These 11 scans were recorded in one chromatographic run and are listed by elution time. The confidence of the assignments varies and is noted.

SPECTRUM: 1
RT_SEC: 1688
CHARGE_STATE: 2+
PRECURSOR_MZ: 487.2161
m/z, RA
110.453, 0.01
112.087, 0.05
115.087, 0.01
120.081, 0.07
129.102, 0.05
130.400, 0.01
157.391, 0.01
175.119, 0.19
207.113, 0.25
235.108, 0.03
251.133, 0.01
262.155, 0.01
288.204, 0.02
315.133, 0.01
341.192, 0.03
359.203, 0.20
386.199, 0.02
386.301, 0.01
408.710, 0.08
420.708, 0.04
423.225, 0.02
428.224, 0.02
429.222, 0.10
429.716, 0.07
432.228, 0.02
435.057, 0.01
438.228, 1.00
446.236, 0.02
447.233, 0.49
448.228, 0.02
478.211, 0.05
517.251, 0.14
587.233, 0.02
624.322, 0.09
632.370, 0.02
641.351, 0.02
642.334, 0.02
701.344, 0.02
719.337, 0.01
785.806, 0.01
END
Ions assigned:
175.119  y1 +R
359.203  y3 +PS
235.108  b2 +SF
448.228  b4 +GR
341.192  y3-H2O
428.224  y4-H3PO4
641.351  y6-H3PO4
517.251  b5-H3PO4
207.113  a2
438.228  precursor-H3PO4++
478.211  precursor-H2O++
112.087  immonium R-NH3
120.081  immonium F
Best match: SFGRS(+79.97)PSR
Estimated confidence: confident, 98%
Backbone bonds with an ion: 4 of 7
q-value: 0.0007
Protein's organism: Homo sapiens

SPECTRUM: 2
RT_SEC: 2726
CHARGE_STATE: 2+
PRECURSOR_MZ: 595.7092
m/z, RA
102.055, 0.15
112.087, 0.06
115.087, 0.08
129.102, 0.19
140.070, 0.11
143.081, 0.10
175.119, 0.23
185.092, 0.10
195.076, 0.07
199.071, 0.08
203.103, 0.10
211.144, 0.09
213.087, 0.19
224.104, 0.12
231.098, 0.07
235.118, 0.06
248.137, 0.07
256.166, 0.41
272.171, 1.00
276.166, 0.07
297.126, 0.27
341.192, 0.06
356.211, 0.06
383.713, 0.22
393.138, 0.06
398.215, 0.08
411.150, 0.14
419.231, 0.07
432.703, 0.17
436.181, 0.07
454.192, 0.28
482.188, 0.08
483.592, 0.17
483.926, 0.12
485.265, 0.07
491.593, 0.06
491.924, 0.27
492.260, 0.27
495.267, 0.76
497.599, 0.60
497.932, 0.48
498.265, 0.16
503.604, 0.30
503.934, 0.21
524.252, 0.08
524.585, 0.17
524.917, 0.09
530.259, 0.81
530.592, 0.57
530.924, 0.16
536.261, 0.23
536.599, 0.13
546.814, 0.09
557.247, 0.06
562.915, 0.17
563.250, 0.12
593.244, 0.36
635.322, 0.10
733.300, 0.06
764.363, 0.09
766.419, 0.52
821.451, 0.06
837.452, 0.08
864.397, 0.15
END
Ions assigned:
175.119  y1 +R
272.171  y2 +P
593.244  y5 +PGS(+79.97)
297.126  y5++
231.098  b2 +ET
341.192  y3-H3PO4
398.215  y4-H3PO4
495.267  y5-H3PO4
248.137  y5-H3PO4++
733.300  y7-H3PO4
213.087  b2-H2O
102.055  a1
203.103  a2
112.087  immonium R-NH3
Best match: ETES(+79.97)APGS(+79.97)PR
Estimated confidence: confident, 98%
Backbone bonds with an ion: 4 of 9
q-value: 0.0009
Protein's organism: Homo sapiens

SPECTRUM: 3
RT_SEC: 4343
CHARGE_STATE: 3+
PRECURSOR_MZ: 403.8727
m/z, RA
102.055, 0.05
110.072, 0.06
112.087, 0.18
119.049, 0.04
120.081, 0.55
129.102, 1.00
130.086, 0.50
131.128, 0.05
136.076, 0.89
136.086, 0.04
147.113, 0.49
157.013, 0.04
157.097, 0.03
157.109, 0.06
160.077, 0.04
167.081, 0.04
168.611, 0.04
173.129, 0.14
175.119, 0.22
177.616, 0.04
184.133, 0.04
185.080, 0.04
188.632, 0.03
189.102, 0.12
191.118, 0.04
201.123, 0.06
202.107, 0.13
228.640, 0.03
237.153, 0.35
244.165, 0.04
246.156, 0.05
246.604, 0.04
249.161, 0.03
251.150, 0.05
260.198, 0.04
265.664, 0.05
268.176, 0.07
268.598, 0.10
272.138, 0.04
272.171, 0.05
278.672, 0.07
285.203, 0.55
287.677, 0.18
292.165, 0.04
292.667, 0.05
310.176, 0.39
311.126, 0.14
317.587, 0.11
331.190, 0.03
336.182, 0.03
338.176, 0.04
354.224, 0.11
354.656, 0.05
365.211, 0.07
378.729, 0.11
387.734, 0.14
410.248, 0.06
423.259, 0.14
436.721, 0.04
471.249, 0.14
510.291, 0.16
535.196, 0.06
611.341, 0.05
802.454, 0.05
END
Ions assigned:
147.113  y1 +K
310.176  y2 +Y
423.259  y3 +L
510.291  y4 +S
611.341  y5 +T
285.203  b2 +RK
129.102  y1-H2O
130.086  y1-NH3
292.165  y2-H2O
268.176  b2-NH3
354.224  b3-H3PO4
177.616  b3-H3PO4++
251.150  b4-H3PO4++
802.454  b7-H3PO4
173.129  SL-CO internal
201.123  SL internal
112.087  immonium R-NH3
120.081  immonium F
136.076  immonium Y
Best match: RKS(+79.97)FTSLYK
Estimated confidence: confident, 99%
Backbone bonds with an ion: 6 of 8
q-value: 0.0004
Protein's organism: Homo sapiens

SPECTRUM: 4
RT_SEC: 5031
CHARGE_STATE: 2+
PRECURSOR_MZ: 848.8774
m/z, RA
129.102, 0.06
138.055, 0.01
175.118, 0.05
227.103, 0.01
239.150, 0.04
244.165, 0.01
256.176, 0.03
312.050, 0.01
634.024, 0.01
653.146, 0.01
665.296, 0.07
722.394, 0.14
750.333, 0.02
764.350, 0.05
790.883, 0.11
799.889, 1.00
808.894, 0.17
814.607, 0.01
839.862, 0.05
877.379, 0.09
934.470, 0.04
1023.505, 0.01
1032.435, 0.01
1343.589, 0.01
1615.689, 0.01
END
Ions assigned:
175.118  y1 +R
665.296  y6
877.379  y8 +PD
256.176  b2 +VR
1032.435  b10
1343.589  y14-H3PO4
239.150  b2-NH3
722.394  b8-H3PO4
934.470  b10-H3PO4
799.889  precursor-H3PO4++
839.862  precursor-H2O++
Best match: VRGPVSGS(+79.97)PDSMNASR
Estimated confidence: likely, 80%
Competing matches: VRGPVS(+79.97)GSPDSMNASR, unlikely, 10%
Too few site-determining ions to place the modification firmly.
Protein's organism: Homo sapiens

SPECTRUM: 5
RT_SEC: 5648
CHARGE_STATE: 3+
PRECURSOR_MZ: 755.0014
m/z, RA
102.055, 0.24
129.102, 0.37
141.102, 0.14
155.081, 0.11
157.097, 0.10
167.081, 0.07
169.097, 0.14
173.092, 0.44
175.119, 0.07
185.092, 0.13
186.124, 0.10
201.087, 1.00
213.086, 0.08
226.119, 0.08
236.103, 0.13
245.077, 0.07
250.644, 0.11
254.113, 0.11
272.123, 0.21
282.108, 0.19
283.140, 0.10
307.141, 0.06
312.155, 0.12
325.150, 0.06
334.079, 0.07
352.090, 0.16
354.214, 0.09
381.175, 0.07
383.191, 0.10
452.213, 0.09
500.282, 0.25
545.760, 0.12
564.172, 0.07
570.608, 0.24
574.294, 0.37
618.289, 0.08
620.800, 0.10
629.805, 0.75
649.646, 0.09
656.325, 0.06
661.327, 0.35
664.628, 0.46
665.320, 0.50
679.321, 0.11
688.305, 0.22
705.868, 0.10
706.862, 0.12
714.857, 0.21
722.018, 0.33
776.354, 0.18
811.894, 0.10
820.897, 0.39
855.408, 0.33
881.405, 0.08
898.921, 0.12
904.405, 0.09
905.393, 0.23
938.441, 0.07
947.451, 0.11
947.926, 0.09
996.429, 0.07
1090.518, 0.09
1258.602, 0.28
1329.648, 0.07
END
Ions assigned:
175.119  y1 +R
574.294  y6
661.327  y7 +S
776.354  y8 +D
905.393  y9 +E
1090.518  y11 +GK
545.760  y11++
1258.602  y13 +PA
629.805  y13++
1329.648  y14 +A
665.320  y14++
714.857  y15++ +V
820.897  y17++ +PD
904.405  y18++ +S(+79.97)
996.429  y20++ +PS
664.628  y20+++
688.305  y21+++ +A
201.087  b2 +AE
272.123  b3 +A
620.800  y13-H2O++
656.325  y14-H2O++
811.894  y17-H2O++
855.408  y18-H3PO4++
898.921  y19-H3PO4++
947.451  y20-H3PO4++
254.113  b3-H2O
173.092  a2
141.102  AP-CO internal
157.097  PS-CO internal
167.081  PS-H2O internal
169.097  AP internal
185.092  PS internal
186.124  GK internal
213.086  PD internal
226.119  PAG internal
245.077  ED internal
312.155  PDV internal
334.079  PSS(+79.97)-H2O internal
352.090  PSS(+79.97) internal
354.214  PAGK internal
383.191  PDVA internal
564.172  PSS(+79.97)PD internal
102.055  immonium E
Best match: AEAPSS(+79.97)PDVAPAGKEDSPSASGR
Estimated confidence: confident, 99%
Backbone bonds with an ion: 13 of 22
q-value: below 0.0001
Protein's organism: Homo sapiens

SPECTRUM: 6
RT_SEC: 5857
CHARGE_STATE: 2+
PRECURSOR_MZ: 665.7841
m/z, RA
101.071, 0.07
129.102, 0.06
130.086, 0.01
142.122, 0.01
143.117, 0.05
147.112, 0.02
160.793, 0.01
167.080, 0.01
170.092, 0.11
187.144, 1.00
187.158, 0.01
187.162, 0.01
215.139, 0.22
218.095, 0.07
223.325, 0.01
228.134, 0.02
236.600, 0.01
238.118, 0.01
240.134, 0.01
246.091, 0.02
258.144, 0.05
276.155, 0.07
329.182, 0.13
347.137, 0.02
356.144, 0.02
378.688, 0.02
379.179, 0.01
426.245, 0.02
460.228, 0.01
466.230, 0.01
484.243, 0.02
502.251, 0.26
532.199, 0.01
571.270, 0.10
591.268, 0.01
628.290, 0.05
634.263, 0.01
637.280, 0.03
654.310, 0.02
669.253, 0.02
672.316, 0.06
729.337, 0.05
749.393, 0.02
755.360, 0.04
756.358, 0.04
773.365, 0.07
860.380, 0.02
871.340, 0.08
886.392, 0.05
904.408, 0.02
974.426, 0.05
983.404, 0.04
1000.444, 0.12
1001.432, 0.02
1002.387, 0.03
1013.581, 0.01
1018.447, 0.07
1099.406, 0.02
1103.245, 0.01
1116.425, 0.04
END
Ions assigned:
147.112  y1 +K
276.155  y2 +E
502.251  y4 +PE
669.253  y5 +S(+79.97)
871.340  y7 +TT
1002.387  y8 +M
1116.425  y9 +N
215.139  b2 +TL
329.182  b3 +N
460.228  b4 +M
129.102  y1-H2O
130.086  y1-NH3
258.144  y2-H2O
484.243  y4-H2O
571.270  y5-H3PO4
672.316  y6-H3PO4
773.365  y7-H3PO4
904.408  y8-H3PO4
1018.447  y9-H3PO4
1099.406  y9-NH3
187.144  a2
218.095  NM-CO internal
228.134  LN internal
246.091  NM internal
347.137  NMT internal
356.144  PEE internal
Best match: TLNMTTS(+79.97)PEEK
Estimated confidence: confident, 99%
Backbone bonds with an ion: 7 of 10
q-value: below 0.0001
Protein's organism: Homo sapiens

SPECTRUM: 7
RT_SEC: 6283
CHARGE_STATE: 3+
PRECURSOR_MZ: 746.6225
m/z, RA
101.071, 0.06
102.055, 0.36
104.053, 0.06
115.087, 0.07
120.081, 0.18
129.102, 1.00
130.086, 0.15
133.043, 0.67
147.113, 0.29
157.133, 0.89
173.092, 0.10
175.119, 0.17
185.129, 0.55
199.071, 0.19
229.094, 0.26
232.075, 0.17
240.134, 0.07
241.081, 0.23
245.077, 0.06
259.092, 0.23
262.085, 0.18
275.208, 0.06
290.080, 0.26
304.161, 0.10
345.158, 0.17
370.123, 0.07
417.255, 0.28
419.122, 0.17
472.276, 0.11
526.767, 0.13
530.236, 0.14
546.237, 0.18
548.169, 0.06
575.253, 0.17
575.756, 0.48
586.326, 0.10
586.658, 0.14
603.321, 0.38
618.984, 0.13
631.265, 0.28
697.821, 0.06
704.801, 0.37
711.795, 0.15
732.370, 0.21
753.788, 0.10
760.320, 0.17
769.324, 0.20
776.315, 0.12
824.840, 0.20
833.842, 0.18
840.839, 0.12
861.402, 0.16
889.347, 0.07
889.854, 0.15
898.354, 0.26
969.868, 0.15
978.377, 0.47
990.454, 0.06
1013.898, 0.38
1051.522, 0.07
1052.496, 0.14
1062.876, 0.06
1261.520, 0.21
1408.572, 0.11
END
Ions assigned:
147.113  y1 +K
417.255  y4 +GGR
603.321  y6 +GE
732.370  y7 +E
861.402  y8 +E
990.454  y9 +E
753.788  y13++
1062.876  y18++
185.129  b2 +IA
345.158  b3 +C(+57.02)
129.102  y1-H2O
130.086  y1-NH3
530.236  y10-H3PO4++
1261.520  y12-H3PO4
631.265  y12-H3PO4++
1408.572  y13-H3PO4
704.801  y13-H3PO4++
769.324  y14-H3PO4++
833.842  y15-H3PO4++
898.354  y16-H3PO4++
978.377  y17-H3PO4++
1013.898  y18-H3PO4++
157.133  a2
232.075  AC(+57.02) internal
241.081  EE-H2O internal
259.092  EE internal
262.085  C(+57.02)E-CO internal
290.080  C(+57.02)E internal
419.122  C(+57.02)EE internal
548.169  C(+57.02)EEE internal
102.055  immonium E
120.081  immonium F
133.043  immonium C(cam)
Best match: IAC(+57.02)EEEFSDS(+79.97)EEEGEGGRK
Estimated confidence: probable, 95%
Backbone bonds with an ion: 10 of 18
Protein's organism: Homo sapiens

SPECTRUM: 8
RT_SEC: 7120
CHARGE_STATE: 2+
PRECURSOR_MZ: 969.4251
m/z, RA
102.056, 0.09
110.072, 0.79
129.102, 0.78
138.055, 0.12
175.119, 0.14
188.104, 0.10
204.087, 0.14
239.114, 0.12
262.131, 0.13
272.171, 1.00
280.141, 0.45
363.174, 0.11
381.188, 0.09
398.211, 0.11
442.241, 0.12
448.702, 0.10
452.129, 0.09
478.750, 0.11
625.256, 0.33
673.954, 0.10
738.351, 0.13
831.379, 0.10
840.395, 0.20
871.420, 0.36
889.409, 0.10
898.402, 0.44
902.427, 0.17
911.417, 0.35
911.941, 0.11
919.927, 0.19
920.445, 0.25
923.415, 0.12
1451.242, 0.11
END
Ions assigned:
175.119  y1 +R
272.171  y2 +P
898.402  y15++
280.141  b3 +AAH
381.188  b4 +T
625.256  b6 +ED
738.351  b7 +I
923.415  b9 +NA
442.241  y4-H3PO4
262.131  b3-H2O
363.174  b4-H2O
920.445  precursor-H3PO4++
239.114  HT internal
102.056  immonium E
110.072  immonium H
Best match: AAHTEDINAC(+57.02)TLTTS(+79.97)PR
Estimated confidence: probable, 95%
Backbone bonds with an ion: 8 of 16
Protein's organism: Homo sapiens

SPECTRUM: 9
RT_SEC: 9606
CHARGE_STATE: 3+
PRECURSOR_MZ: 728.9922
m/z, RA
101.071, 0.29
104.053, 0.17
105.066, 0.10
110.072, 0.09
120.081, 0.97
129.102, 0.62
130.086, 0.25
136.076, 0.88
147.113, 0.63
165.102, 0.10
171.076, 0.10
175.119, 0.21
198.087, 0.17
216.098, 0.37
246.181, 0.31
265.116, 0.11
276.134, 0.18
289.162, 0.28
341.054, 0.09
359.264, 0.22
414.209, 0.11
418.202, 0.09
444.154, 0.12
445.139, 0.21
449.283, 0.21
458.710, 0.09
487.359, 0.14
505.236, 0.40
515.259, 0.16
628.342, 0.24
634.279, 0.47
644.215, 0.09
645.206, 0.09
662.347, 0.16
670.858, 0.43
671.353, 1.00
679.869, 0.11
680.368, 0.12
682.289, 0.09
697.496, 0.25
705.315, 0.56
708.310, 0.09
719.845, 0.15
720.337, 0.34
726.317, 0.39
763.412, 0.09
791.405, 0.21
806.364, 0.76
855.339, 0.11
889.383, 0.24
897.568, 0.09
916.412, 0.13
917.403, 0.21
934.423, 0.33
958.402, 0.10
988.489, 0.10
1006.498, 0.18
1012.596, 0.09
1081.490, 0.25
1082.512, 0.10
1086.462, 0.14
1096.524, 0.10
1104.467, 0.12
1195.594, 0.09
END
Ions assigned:
175.119  y1 +R
289.162  y2 +N
418.202  y3 +E
505.236  y4 +S
634.279  y5 +E
705.315  y6 +A
806.364  y7 +T
934.423  y8 +Q
1081.490  y9 +F
726.317  b6
889.383  b7 +Y
1104.467  b9 +SQ
916.412  y8-H2O
917.403  y8-NH3
458.710  y8-H2O++
414.209  b4-H3PO4
515.259  b5-H3PO4
628.342  b6-H3PO4
708.310  b6-H2O
791.405  b7-H3PO4
958.402  b8-H2O
1006.498  b9-H3PO4
1086.462  b9-H2O
198.087  SQ-H2O internal
216.098  SQ internal
276.134  QF internal
101.071  immonium Q
120.081  immonium F
136.076  immonium Y
Best match: RSTS(+79.97)TLYSQFQTAESENR
Estimated confidence: possible, 45%
Competing matches: RS(+79.97)TSTLYSQFQTAESENR, unlikely, 30%; RST(+79.97)STLYSQFQTAESENR, unlikely, 15%; RSTST(+79.97)LYSQFQTAESENR, unlikely, 5%
Too few site-determining ions to place the modification firmly.
Protein's organism: Homo sapiens

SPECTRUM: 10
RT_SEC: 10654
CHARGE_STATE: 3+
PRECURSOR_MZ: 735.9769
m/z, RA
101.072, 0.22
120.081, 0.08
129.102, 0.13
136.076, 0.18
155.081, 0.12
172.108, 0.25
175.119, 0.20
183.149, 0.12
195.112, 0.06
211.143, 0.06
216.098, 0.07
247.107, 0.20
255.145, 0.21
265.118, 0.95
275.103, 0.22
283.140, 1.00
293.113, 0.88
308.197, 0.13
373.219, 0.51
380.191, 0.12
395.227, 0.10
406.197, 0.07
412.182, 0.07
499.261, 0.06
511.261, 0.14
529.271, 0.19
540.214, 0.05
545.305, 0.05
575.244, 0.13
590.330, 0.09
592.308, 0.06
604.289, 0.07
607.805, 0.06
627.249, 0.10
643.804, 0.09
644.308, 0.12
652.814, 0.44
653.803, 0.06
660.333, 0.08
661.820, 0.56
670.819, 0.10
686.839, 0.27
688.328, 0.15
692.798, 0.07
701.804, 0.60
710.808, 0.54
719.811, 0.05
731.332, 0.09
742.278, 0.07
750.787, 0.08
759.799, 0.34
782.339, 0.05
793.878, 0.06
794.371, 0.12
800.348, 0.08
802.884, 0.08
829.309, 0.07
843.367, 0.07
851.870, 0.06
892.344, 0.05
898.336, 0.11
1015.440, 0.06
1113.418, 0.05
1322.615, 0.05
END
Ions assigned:
175.119  y1 +R
373.219  y3 +PT
540.214  y4 +S(+79.97)
627.249  y5 +S
742.278  y6 +D
829.309  y7 +S
759.799  y13++
293.113  b2 +EY
406.197  b3 +I
688.328  b6 +PGQ
529.271  y5-H3PO4
731.332  y7-H3PO4
898.336  y8-H3PO4
1113.418  y10-H3PO4
710.808  y13-H3PO4++
750.787  y13-H2O++
851.870  y16-H3PO4++
892.344  y16-NH3++
275.103  b2-H2O
265.118  a2
660.333  a6
155.081  PG internal
183.149  IP-CO internal
195.112  PP internal
211.143  IP internal
216.098  SQ internal
283.140  PGQ internal
308.197  PPL internal
380.191  PGQP internal
395.227  PPLS internal
590.330  PGQPPL internal
101.072  immonium Q
136.076  immonium Y
Best match: EYIPGQPPLSQS(+79.97)SDSS(+79.97)PTR
Estimated confidence: likely, 80%
Competing matches: EYIPGQPPLS(+79.97)QSSDSS(+79.97)PTR, unlikely, 15%
Too few site-determining ions to place the modification firmly.
Protein's organism: Homo sapiens

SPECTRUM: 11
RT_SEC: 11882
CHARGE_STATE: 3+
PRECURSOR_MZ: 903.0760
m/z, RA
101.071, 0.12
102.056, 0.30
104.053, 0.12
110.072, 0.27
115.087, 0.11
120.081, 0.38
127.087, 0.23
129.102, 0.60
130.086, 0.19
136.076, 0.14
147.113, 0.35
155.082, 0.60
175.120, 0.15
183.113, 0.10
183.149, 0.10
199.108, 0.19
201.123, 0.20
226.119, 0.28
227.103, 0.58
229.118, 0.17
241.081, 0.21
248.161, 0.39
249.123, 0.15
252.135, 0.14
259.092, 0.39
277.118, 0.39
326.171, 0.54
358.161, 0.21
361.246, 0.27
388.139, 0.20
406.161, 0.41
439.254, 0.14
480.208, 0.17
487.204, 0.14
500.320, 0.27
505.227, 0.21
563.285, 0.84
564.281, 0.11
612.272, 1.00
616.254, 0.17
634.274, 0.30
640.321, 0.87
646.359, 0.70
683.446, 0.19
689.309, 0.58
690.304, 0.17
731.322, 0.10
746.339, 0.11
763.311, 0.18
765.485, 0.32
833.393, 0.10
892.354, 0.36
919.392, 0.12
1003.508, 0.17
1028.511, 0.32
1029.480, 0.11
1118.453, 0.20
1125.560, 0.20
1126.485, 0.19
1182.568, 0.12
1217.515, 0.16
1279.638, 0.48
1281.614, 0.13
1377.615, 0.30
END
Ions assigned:
147.113  y1 +K
248.161  y2 +T
361.246  y3 +L
646.359  y6 +PGM
1126.485  y10
612.272  y11++ +P
1377.615  y13 +PG
689.309  y13++
277.118  b2 +FE
406.161  b3 +E
505.227  b4 +V
634.274  b5 +E
763.311  b6 +E
892.354  b7 +E
1118.453  b9 +PE
1217.515  b10 +V
129.102  y1-H2O
130.086  y1-NH3
1028.511  y10-H3PO4
1125.560  y11-H3PO4
563.285  y11-H3PO4++
1279.638  y13-H3PO4
640.321  y13-H3PO4++
249.123  a2
127.087  PG-CO internal
155.082  PG internal
199.108  EP-CO internal
201.123  EV-CO internal
227.103  EP internal
229.118  EV internal
241.081  EE-H2O internal
252.135  PGP internal
259.092  EE internal
326.171  PEV internal
358.161  EEV internal
439.254  PEVI internal
487.204  EEVE internal
102.056  immonium E
104.053  immonium M
120.081  immonium F
Best match: FEEVEEEPEVIPGPPSES(+79.97)PGMLTK
Estimated confidence: probable, 90%
Competing matches: FEEVEEEPEVIPGPPS(+79.97)ESPGMLTK, unlikely, 10%
Too few site-determining ions to place the modification firmly.
Backbone bonds with an ion: 15 of 23
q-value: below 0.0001
Protein's organism: Homo sapiens

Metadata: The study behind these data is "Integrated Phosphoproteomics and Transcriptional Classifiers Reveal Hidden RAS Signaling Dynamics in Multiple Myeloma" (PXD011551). This sample is of Homo sapiens origin. Recorded for this sample: health: multiple myeloma; strain: AMO-1; extract: phosphopeptide enrichment (Fe3+-IMAC). The proteins had been digested by trypsin. Precursors were fragmented using HCD; instrument: Q Exactive Plus.